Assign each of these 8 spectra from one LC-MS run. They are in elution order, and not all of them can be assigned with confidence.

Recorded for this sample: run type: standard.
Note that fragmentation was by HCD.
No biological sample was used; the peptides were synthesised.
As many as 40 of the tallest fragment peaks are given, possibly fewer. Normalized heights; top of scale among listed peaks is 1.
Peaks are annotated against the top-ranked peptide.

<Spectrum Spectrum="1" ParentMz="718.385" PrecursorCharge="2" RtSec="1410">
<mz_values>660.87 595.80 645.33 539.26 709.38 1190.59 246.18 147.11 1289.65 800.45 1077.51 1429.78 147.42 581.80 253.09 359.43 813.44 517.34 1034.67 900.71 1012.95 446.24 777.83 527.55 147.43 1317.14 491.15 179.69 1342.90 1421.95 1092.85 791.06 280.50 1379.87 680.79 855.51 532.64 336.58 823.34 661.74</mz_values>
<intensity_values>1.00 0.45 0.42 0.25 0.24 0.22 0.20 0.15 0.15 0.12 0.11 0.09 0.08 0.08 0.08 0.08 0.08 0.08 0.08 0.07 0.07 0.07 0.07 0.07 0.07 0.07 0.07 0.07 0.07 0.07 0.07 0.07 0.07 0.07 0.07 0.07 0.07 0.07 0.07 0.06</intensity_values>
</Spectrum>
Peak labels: 147.11: y1; 246.18: y2; 517.34: y5; 800.45: y8; 660.87: y12 2+; 253.09: b2; 1077.51: b10; 539.26: b10 2+; 1190.59: b11; 595.80: b11 2+; 1289.65: b12; 645.33: b12 2+; 709.38: p-H2O 2+
Candidates:
- DHNIRPGESAIVK [0.99]
Observed mass: 1434.755 Da

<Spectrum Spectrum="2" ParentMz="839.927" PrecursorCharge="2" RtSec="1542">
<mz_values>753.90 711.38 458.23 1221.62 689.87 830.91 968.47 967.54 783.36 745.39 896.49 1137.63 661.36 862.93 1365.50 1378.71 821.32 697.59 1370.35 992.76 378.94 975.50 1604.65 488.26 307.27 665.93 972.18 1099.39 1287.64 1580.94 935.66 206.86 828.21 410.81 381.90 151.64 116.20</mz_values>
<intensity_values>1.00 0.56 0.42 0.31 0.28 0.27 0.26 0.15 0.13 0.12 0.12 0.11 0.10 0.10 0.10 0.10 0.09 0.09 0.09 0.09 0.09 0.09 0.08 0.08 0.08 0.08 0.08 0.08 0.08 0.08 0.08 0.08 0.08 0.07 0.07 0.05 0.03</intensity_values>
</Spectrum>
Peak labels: 458.23: y4; 711.38: y7; 896.49: y9; 967.54: y10; 1137.63: y12; 661.36: y14 2+; 689.87: y15 2+; 753.90: y16 2+; 783.36: b9; 968.47: b11; 1221.62: b14; 745.39: y16-NH3 2+; 830.91: p-H2O 2+
Candidates:
- GDQGPSGLAGKPGVPGER [0.90]
Observed mass: 1677.839 Da

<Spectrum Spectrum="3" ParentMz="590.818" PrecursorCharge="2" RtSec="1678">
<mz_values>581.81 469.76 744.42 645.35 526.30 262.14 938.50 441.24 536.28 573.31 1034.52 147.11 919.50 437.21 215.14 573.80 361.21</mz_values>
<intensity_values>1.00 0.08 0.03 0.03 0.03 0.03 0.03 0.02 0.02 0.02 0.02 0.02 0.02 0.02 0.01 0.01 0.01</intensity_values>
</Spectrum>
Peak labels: 147.11: y1; 262.14: y2; 361.21: y3; 645.35: y6; 744.42: y7; 441.24: y8 2+; 938.50: y9; 469.76: y9 2+; 526.30: y10 2+; 437.21: b4; 536.28: b5; 919.50: b9; 1034.52: b10; 215.14: a2; 581.81: p-H2O 2+
Candidates:
- ELGHVNGLVDK [0.99]
Observed mass: 1179.621 Da

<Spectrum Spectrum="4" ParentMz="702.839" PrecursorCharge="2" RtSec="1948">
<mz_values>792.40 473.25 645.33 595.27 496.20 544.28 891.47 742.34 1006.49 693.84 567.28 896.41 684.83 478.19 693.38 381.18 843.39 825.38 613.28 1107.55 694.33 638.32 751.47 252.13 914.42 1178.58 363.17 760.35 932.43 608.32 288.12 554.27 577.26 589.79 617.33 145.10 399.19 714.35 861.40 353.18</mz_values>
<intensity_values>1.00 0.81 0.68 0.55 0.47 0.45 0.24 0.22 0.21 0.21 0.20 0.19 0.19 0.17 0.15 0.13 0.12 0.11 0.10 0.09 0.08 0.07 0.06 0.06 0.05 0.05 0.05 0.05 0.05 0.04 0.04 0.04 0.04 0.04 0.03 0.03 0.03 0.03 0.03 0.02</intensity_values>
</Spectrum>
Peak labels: 473.25: y4; 544.28: y5; 645.33: y6; 792.40: y7; 891.47: y8; 1006.49: y9; 1107.55: y10; 554.27: y10 2+; 1178.58: y11; 589.79: y11 2+; 638.32: y12 2+; 399.19: b4; 613.28: b6; 760.35: b7; 861.40: b8; 932.43: b9; 381.18: b4-H2O; 496.20: b5-H2O; 595.27: b6-H2O; 742.34: b7-H2O; 843.39: b8-H2O; 914.42: b9-H2O; 694.33: p-NH3 2+; 288.12: ATD internal
Candidates:
- EPATDVFTAPNSR [0.99]
Observed mass: 1403.663 Da

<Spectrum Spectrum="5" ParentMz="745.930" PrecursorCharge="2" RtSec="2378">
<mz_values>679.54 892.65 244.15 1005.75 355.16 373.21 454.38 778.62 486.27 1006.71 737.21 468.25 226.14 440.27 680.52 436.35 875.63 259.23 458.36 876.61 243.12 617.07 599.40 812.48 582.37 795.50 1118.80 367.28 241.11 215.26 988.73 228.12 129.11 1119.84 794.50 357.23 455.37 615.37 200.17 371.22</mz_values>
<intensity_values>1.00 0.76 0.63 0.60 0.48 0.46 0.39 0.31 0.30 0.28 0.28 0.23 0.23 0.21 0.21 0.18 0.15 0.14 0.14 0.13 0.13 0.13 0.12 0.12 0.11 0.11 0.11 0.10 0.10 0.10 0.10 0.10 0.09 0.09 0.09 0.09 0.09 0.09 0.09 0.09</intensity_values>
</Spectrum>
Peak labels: no assignments
Candidates:
- EENLLNVPKPLPK [0.60]
Observed mass: 1489.845 Da

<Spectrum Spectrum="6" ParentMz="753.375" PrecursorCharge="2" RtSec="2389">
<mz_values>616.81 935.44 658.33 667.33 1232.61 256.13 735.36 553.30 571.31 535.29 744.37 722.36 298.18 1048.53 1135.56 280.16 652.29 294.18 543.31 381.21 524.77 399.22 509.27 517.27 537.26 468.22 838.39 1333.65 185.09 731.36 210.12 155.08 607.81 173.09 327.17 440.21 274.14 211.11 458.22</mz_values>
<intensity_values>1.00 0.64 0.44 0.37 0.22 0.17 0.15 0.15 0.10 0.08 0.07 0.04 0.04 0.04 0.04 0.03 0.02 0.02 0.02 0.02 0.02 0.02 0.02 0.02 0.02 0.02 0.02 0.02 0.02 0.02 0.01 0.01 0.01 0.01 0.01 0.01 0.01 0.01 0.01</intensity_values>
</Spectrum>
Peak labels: 294.18: y2; 537.26: y4; 652.29: y5; 838.39: y7; 935.44: y8; 468.22: y8 2+; 1048.53: y9; 524.77: y9 2+; 1135.56: y10; 1232.61: y11; 616.81: y11 2+; 1333.65: y12; 667.33: y12 2+; 173.09: b2; 274.14: b3; 458.22: b5; 571.31: b6; 607.81: y11-H2O 2+; 658.33: y12-H2O 2+; 155.08: b2-H2O; 256.13: b3-H2O; 440.21: b5-H2O; 553.30: b6-H2O; 543.31: a6; 744.37: p-H2O 2+; 185.09: PS internal; 280.16: PSL-H2O internal; 298.18: PSL internal; 399.22: TPSL internal
Candidates:
- ATTPSLPSVDNEFK [0.99]
Observed mass: 1504.735 Da

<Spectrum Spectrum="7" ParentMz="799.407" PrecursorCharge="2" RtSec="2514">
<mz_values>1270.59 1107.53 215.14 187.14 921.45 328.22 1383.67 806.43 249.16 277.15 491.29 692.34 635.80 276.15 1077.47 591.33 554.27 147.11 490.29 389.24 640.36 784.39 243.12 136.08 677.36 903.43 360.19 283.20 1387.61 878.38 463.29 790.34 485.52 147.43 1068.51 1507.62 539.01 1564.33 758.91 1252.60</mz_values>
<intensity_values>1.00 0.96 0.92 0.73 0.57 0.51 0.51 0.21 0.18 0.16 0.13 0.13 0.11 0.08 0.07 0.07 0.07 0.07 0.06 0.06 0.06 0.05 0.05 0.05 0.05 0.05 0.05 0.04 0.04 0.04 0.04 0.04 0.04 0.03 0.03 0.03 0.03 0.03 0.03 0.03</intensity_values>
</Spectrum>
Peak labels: 147.11: y1; 276.15: y2; 389.24: y3; 490.29: y4; 591.33: y5; 806.43: y7; 921.45: y8; 1107.53: y9; 554.27: y9 2+; 1270.59: y10; 635.80: y10 2+; 1383.67: y11; 692.34: y11 2+; 215.14: b2; 328.22: b3; 491.29: b4; 677.36: b5; 187.14: a2; 463.29: a4; 249.16: IY-CO internal; 277.15: IY internal; 136.08: Y immonium
Candidates:
- TIIYWDSQTTIEK [0.99]
Observed mass: 1596.799 Da

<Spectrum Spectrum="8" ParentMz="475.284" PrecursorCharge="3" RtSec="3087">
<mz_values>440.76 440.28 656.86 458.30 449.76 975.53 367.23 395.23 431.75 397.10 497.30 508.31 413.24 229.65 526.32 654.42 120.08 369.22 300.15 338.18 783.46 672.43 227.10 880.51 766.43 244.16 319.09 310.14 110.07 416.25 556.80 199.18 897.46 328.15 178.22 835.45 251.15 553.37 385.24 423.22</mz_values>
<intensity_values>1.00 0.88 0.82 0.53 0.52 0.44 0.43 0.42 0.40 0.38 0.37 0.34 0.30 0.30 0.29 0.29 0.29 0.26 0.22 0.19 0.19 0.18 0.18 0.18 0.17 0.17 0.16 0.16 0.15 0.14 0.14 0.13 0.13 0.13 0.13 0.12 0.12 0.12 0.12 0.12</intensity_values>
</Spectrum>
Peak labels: 458.30: y4; 229.65: y4 2+; 672.43: y6; 449.76: y8 2+; 300.15: b3; 413.24: b4; 526.32: b5; 440.28: y4-H2O; 553.37: y5-H2O; 654.42: y6-H2O; 783.46: y7-H2O; 880.51: y8-H2O; 440.76: y8-H2O 2+; 497.30: y9-H2O 2+; 395.23: b4-H2O; 508.31: b5-H2O; 835.45: b8-H2O; 385.24: a4; 227.10: PE internal; 310.14: PET-H2O internal; 328.15: PET internal
Candidates:
- EGLILPETLPLTK [0.90]
Observed mass: 1422.830 Da